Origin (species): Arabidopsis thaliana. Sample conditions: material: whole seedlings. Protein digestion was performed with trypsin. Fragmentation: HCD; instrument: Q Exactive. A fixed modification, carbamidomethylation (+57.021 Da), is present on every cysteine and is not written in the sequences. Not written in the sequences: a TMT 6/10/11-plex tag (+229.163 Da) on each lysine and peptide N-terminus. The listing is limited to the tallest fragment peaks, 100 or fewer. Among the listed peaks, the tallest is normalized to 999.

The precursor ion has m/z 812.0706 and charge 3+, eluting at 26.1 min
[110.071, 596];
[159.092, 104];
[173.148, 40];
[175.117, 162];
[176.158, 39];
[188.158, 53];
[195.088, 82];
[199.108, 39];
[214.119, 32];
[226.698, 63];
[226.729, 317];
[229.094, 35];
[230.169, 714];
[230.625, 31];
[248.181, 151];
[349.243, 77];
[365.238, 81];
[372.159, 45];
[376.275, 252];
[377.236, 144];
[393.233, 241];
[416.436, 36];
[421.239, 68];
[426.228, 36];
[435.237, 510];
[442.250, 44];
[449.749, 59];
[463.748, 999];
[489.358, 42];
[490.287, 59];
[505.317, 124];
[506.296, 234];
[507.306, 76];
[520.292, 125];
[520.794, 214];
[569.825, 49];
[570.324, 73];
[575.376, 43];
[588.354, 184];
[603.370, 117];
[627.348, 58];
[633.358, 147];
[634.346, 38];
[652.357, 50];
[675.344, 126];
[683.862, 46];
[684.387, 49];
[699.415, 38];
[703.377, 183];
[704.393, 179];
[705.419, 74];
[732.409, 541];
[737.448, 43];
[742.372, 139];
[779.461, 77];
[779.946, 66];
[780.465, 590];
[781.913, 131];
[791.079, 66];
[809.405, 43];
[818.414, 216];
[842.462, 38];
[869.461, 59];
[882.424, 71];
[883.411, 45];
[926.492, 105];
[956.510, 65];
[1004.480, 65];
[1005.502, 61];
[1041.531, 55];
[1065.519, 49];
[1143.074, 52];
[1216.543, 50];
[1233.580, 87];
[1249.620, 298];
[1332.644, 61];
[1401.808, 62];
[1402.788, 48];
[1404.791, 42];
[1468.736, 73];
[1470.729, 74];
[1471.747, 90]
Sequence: YPIEHGIVNNWDDM[+15.9949]EK (99%)
Mods: oxidation on M14
Chemical formula: C103[13C]8H166N24[15N]2O33S
Monoisotopic mass: 2433.2040 Da
Intensity explained: 54%
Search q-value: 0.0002
Precursor neutral mass: 2433.190 Da
Residues the ladder does not order: W11-D13
Fragment annotation:
y1	376.275
y2	505.317
y3	652.357
b1	393.233
b2	490.287
b3	603.370
b4	732.409
b5	869.461
b5^2	435.237
b6	926.492
b6^2	463.748
b7^2	520.292
b8^2	569.825
b10^2	683.862
y3-CH4SO	588.354
y3-H2O	634.346
y4-CH4SO	703.377
y5-CH4SO	818.414
y6-CH4SO	1004.480
b5-H2O^2	426.228
b10-NH3^2	675.344
b13-NH3^2	883.411
a1	365.238
a3	575.376
int(HG)	195.088
int(VN)	214.119
int(NN)	229.094
imm(H)	110.071
imm(W)	159.092
tag ion	230.169